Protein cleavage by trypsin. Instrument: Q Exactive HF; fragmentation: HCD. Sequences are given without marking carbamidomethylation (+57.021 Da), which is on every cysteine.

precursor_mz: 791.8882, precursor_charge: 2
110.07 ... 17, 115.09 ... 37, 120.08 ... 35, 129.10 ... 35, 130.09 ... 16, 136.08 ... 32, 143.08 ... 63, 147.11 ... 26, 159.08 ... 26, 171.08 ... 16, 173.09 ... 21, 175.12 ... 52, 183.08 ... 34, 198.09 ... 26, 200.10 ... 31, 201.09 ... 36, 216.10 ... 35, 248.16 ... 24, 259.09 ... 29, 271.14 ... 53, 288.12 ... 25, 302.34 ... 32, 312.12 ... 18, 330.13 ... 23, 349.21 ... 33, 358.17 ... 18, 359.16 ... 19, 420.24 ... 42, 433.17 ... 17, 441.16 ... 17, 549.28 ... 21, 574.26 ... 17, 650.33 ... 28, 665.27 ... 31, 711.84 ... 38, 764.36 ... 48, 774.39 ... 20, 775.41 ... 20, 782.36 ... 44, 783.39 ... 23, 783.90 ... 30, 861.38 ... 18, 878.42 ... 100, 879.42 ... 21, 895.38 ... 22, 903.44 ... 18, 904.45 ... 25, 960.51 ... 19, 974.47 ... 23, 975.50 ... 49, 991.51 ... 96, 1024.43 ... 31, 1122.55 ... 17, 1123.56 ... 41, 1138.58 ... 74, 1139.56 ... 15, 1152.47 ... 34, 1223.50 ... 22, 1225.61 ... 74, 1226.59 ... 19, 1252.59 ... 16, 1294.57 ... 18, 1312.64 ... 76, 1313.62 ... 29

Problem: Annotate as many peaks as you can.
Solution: y1 (147.11); y2 (248.16); y3 (349.21); y4 (420.24); y5 (549.28); y6 (650.33); y8 (878.42); y9 (991.51); y10 (1138.58); y11 (1225.61); y12 (1312.64); b2 (143.08); b3 (271.14); b4 (358.17); y1-H2O (129.10); y1-NH3 (130.09); y8-NH3 (861.38); y9-NH3 (974.47); y13-H2O^2 (711.84); b6-H2O (574.26); a2 (115.09); parent-NH3^2 (783.39); internal AT (173.09); internal EA-H2O (183.08); internal QS-H2O (198.09); internal AQ (200.10); internal EA (201.09); internal QS (216.10); immonium F (120.08)

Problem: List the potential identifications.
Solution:
* AAQSSFINNTEATTK (very high, 99%)

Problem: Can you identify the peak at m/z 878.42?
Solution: The peak at m/z 878.42 belongs to y8, i.e. the last 8 residues (NNTEATTK), charge 1+.

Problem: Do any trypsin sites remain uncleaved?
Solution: None.